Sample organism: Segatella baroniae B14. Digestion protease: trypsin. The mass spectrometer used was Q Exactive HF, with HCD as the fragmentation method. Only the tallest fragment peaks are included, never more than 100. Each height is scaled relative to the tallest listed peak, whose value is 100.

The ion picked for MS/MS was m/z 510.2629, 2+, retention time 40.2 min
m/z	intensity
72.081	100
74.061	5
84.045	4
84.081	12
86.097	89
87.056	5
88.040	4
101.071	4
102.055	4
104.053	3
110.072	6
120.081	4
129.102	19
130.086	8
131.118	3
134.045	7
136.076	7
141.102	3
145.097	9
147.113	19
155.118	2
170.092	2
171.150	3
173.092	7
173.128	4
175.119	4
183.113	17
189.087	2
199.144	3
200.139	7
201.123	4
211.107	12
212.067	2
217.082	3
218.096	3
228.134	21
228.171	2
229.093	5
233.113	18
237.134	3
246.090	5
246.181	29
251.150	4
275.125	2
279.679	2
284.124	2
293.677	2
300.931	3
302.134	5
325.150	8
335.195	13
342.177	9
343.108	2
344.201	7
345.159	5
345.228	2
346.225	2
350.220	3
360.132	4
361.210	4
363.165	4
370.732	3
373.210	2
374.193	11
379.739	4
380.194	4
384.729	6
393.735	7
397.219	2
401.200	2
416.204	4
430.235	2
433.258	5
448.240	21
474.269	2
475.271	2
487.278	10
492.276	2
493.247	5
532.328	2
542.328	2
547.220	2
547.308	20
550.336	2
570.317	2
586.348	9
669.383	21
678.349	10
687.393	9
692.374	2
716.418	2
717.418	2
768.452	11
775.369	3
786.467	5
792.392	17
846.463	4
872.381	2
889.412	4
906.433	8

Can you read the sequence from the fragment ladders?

The precursor is at m/z 510.2629, its charge is 2+, and its neutral mass is 1018.511 Da.

y series | from C-terminus | start H2O + H+ (19.018):
y1 147.113: +128.095 = K
y2 246.181: +99.068 = V
y3 361.210: +115.029 = D
y4 448.240: +87.030 = S
y5 547.308: +99.068 = V
y6 678.349: +131.041 = M
y7 792.392: +114.043 = N
y8 906.433: +114.041 = N
Beyond the last y ion, up to the whole peptide (MH+): 113.09 = L/I

b ladder, starting at 1.007 for a proton, read from the N-terminus:
b2 228.134: +227.127 = a gap (could be A + R, or L/I + N, or Q + V, in either order)
b3 342.177: +114.043 = N

Calculated mass 1018.512 Da; matched peptide LNNMVSDVK. The mass differences alone cannot distinguish L from I.

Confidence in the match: near certain
Assignments: 72.081: Imm-V | 86.097: Imm-L/I | 246.181: y2 | 448.240: y4 | 228.134: b2 | 547.308: y5 | 147.113: y1 | 129.102: y1-H2O | 792.392: y7 | 211.107: b2-NH3 | 84.081: Imm-K-NH3 | 678.349: y6 | 342.177: b3 | 130.086: y1-NH3 | 325.150: b3-NH3 | 906.433: y8 | 200.139: a2 | 302.134: int. VSD | 229.093: int. NN | 345.159: int. NMV | 87.056: Imm-N | 246.090: int. NM | 88.040: Imm-D | 361.210: y3 | 360.132: int. NNM | 889.412: y8-NH3 | 775.369: y7-NH3 | 218.096: int. NM-CO | 104.053: Imm-M | 401.200: int. VSDV | 228.171: y2-H2O | 284.124: int. VSD-H2O